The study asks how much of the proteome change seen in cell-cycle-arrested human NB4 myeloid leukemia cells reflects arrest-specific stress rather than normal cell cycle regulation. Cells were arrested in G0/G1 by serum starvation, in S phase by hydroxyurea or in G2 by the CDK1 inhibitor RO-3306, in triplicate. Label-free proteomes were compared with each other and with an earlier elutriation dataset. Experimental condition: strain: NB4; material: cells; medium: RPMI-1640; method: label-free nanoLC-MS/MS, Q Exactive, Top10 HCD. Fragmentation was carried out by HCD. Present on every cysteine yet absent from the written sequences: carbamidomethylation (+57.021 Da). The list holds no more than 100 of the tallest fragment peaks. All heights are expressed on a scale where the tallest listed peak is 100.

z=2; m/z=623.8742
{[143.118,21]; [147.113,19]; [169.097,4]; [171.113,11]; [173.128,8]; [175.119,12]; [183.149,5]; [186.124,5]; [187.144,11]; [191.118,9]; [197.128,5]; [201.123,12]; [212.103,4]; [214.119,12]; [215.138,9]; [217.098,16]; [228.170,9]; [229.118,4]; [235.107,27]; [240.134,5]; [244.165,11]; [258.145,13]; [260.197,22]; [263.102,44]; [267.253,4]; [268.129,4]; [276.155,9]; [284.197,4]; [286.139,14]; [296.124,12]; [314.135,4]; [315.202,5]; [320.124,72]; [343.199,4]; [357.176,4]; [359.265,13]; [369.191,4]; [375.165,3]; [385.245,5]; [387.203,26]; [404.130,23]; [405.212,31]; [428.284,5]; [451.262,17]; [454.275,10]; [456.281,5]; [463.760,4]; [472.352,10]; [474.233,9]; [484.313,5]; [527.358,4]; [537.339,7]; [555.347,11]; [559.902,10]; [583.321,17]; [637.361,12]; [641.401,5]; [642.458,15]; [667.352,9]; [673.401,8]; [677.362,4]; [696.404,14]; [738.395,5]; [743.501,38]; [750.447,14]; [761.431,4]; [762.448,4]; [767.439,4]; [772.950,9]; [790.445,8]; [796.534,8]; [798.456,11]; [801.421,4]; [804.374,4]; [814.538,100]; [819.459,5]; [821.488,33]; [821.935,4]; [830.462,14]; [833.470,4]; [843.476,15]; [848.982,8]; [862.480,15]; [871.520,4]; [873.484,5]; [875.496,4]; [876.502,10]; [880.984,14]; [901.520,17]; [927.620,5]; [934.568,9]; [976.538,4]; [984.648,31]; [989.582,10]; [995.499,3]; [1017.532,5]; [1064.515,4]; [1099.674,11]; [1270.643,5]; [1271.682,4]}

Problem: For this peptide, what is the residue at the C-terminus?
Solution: K (lysine).

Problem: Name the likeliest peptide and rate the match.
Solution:
* FDGIATGLLVLK (99%)

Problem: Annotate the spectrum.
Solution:
147.113: y1
235.107: a2
260.197: y2
263.102: b2
284.197: internal GLL
286.139: internal DGI
320.124: b3
343.199: internal GIAT
357.176: internal DGIA
359.265: y3
385.245: internal TGLL
472.352: y4
484.313: y10-NH3^2
642.458: y6
743.501: y7
796.534: y8-H2O
814.538: y8
927.620: y9
984.648: y10
1099.674: y11